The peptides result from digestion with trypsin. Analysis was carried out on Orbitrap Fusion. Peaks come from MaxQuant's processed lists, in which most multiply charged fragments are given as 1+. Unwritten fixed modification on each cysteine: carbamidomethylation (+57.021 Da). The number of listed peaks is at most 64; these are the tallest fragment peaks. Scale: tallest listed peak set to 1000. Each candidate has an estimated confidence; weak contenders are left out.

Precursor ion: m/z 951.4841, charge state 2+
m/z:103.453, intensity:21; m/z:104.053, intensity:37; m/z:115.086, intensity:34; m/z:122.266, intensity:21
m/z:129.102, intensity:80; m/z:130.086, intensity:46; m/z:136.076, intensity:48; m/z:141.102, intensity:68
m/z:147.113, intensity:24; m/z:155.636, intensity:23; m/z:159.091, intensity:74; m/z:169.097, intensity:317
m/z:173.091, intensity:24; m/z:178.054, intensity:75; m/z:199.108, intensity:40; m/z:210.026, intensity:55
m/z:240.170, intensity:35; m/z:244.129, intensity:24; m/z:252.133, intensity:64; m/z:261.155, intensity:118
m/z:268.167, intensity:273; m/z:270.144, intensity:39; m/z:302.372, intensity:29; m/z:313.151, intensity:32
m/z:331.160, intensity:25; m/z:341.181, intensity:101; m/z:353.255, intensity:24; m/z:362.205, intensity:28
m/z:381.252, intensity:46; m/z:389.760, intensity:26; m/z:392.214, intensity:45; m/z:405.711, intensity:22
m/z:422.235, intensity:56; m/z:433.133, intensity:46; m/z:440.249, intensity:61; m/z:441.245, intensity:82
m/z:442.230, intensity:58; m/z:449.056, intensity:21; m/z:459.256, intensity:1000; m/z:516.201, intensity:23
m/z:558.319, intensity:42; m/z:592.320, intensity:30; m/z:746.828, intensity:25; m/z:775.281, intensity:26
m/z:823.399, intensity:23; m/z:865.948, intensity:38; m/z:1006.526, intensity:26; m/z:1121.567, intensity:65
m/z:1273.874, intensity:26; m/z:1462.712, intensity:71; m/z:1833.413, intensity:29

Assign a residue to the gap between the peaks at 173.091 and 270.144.
Subtraction gives 97.053, which matches the residue mass of proline (P) (97.053).

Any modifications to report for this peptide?
No, none.

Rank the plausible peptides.
ATPAVLNNDGLDYVPTNK, probability 0.99

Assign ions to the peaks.
147.113 -> y1, 261.155 -> y2, 362.205 -> y3, 459.256 -> y4, 558.319 -> y5, 1006.526 -> y9, 1462.712 -> y13, 173.091 -> b2, 270.144 -> b3, 341.181 -> b4, 440.249 -> b5, 129.102 -> y1-H2O, 130.086 -> y1-NH3, 244.129 -> y2-NH3, 441.245 -> y4-H2O, 442.230 -> y4-NH3, 252.133 -> b3-H2O, 422.235 -> b5-H2O, 141.102 -> int. PA-CO, 169.097 -> int. PA, 199.108 -> int. TP, 268.167 -> int. PAV, 313.151 -> int. PTN, 381.252 -> int. PAVL, 136.076 -> imm Y

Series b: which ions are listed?
b2, b3, b4 and b5.

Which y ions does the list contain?
y1, y2, y3, y4, y5, y9 and y13.